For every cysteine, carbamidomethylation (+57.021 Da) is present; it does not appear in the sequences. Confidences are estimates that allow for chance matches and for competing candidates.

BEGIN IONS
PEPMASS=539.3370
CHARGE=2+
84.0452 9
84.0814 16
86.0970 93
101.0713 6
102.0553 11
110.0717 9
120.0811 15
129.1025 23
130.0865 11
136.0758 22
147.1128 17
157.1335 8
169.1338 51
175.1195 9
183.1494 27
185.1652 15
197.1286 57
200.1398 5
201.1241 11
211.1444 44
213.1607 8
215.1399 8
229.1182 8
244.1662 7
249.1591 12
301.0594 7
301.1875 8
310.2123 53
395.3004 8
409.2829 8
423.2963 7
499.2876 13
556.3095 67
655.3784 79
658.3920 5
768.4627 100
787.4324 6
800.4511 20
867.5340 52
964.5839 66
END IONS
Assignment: LPVIVGPTGPK
Posterior probability: 99%
Also possible: none in contention
Modified residues: none; Chemical formula: C51H88N12O13; Calculated monoisotopic mass: 1076.6594 Da; Precursor error: +0.1 ppm; Species: Sordaria macrospora; Precursor neutral mass: 1076.659 Da; Residues whose order the peaks leave open: P7-T8
Explained peaks:
84.0814 → Imm-K-NH3
86.0970 → Imm-L/I
129.1025 → y1-H2O+
130.0865 → y1-NH3+
147.1128 → y1+
169.1338 → PV-CO internal
183.1494 → a2+
185.1652 → VI-CO internal
197.1286 → PV internal
211.1444 → b2+
213.1607 → VI internal
244.1662 → y2+
301.1875 → y3+
310.2123 → b3+
395.3004 → a4+
409.2829 → PVIV internal
423.2963 → b4+
499.2876 → y5+
556.3095 → y6+
655.3784 → y7+
768.4627 → y8+
867.5340 → y9+
964.5839 → y10+

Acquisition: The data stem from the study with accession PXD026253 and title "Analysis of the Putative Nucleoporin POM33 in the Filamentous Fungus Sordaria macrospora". The sample was sourced from Sordaria macrospora. The study asks which proteins interact with the putative nucleoporin POM33 in Sordaria macrospora, and whether it anchors the STRIPAK complex. TagRFP-T pulldowns from a POM33-TagRFP-T complemented deletion strain were compared with a free TagRFP-T control strain, with three biological replicates in two independent experiments, followed by label-free quantification. The sample: material: mycelium; medium: biomalt maize medium (BMM), liquid; time: 3 days growth; extract: anti-TagRFP-T pulldown, in-gel tryptic digest. Peptides were produced with trypsin as the protease. Measurements were performed with Q Exactive HF as the instrument. Fragment peaks have been charge-reduced to 1+ wherever their charge could be determined.